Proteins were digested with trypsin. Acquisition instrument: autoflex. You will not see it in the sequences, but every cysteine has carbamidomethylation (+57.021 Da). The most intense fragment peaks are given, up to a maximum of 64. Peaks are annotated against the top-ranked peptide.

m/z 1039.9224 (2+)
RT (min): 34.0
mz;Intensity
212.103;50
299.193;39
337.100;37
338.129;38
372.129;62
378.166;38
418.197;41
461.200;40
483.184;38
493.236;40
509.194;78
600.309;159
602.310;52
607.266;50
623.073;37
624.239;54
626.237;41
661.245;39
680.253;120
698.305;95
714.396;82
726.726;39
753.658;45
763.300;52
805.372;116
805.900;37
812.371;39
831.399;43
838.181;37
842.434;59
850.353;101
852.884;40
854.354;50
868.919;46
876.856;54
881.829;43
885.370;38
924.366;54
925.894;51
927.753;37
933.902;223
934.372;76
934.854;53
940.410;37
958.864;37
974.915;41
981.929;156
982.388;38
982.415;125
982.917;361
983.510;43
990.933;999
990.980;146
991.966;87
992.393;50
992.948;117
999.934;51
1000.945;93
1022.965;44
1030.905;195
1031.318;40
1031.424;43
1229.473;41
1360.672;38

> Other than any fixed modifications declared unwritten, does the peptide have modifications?
The answer is yes: phosphorylation on S13.

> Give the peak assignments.
- y7, 940.410
- y9, 1229.473
- y14(2+), 854.354
- y15(2+), 934.372
- y16(2+), 982.917
- b2, 212.103
- b3, 372.129
- b4, 509.194
- b6, 680.253
- b8, 850.353
- y5-H3PO4, 600.309
- y7-H3PO4, 842.434
- y14-H3PO4(2+), 805.372
- y15-H3PO4(2+), 885.370
- y16-H3PO4(2+), 933.902
- b9-H2O, 992.393
- b11-NH3(2+), 626.237
- precursor-H3PO4(2+), 990.933
- precursor-H2O(2+), 1030.905
- precursor-NH3(2+), 1031.424

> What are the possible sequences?
- NPCHNGGLCEEIS(ph)QEVR [0.99]

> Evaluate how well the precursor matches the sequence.
Using the theoretical m/z of 1039.9246, one obtains an error of -2.1 ppm.